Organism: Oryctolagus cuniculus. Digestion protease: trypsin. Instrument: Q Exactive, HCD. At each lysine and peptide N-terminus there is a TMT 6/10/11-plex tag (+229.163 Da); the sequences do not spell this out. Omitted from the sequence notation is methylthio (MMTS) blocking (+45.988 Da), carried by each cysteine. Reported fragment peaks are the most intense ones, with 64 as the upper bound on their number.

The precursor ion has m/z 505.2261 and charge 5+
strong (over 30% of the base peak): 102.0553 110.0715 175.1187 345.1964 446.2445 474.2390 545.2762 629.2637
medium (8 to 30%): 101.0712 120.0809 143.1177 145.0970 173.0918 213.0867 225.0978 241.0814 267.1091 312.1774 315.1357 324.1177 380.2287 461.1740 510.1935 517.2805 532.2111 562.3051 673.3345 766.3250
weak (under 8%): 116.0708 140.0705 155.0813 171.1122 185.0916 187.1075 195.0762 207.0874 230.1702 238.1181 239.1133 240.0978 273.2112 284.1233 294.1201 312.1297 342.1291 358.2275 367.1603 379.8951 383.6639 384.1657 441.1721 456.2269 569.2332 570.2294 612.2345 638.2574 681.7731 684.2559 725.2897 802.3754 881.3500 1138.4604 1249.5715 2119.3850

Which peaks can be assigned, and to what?
- 175.1187: y1
- 312.1774: y2
- 461.1740: y3
- 532.2111: y4
- 629.2637: y5
- 315.1357: y5 2+
- 766.3250: y6
- 383.6639: y6 2+
- 881.3500: y7
- 1138.4604: y9
- 638.2574: y10 2+
- 681.7731: y11 2+
- 725.2897: y12 2+
- 345.1964: b1
- 474.2390: b2
- 545.2762: b3
- 673.3345: b4
- 802.3754: b5
- 612.2345: y5-NH3
- 456.2269: b2-H2O
- 446.2445: a2
- 517.2805: a3
- 143.1177: AV-CO internal
- 145.0970: TA-CO internal
- 155.0813: TA-H2O internal
- 171.1122: AV internal
- 173.0918: TA internal
- 187.1075: VS internal
- 207.0874: SH-H2O internal
- 225.0978: SH internal
- 239.1133: HE-CO internal
- 267.1091: HE internal
- 294.1201: SSH-H2O internal
- 312.1297: SSH internal
- 441.1721: SSHE internal
- 510.1935: HEQD internal
- 101.0712: Imm-Q
- 102.0553: Imm-E
- 110.0715: Imm-H
- 230.1702: tag ion

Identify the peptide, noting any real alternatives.
1. DEAQETAVSSHEQDHPACHR (almost certain)

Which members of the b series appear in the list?
b1, b2, b3, b4 and b5.